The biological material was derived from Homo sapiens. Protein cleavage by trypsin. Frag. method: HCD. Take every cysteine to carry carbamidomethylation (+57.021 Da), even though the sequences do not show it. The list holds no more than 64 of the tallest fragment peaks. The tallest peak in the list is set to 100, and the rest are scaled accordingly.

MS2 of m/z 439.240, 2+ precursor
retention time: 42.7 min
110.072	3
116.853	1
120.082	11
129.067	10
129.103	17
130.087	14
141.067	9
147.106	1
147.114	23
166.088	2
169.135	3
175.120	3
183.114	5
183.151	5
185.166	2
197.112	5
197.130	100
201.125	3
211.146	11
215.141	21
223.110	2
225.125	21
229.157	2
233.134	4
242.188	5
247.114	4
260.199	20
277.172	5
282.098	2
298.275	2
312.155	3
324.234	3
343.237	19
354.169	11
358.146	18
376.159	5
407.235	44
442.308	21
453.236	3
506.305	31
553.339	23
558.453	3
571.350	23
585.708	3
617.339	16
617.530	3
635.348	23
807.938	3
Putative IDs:
  ELEVM(+15.99)LK 99%
Modified residues: oxidation on M5; Elemental formula: C38H68N8O13S; Monoisotopic mass: 876.4627 Da; Explained intensity: 59%; Source protein: Coiled-coil domain-containing protein 180 (CCDC180, Q9P1Z9); Residues: 381-387; Species: Homo sapiens; Stretches of unproven order: E1-L2
Identified fragments: y1-18 129.103; y1-17 130.087; y1 147.114; a2 215.141; b2-18 225.125; y2-18 242.188; y2 260.199; y3-64 343.237; b3-18 354.169; internal EVM(+15.99)-18 358.146; internal EVM(+15.99) 376.159; y3 407.235; y4-64 442.308; b4-18 453.236; y4 506.305; y5-64 571.350; y5-18 617.339; y5 635.348